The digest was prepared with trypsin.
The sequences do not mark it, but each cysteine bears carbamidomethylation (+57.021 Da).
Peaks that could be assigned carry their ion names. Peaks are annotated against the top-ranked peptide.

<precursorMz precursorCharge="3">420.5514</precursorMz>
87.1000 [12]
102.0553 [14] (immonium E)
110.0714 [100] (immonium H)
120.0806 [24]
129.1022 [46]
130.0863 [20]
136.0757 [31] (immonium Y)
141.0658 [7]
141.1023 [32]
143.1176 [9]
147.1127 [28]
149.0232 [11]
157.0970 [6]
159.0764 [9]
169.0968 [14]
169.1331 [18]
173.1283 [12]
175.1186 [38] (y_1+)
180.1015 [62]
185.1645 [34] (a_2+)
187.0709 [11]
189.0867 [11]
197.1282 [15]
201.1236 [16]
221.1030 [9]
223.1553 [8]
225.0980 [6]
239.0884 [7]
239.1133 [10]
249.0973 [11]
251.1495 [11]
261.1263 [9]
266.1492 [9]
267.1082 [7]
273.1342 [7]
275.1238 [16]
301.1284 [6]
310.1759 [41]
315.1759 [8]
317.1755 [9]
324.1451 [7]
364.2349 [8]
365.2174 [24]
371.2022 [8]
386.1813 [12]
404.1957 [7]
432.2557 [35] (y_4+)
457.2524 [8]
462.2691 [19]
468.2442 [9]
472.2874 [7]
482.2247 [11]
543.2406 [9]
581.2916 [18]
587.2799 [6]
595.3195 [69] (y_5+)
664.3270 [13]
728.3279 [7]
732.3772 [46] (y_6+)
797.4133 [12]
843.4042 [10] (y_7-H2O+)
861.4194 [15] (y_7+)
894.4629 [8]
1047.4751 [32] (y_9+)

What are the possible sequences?
IVGEEHYSVAR (0.99)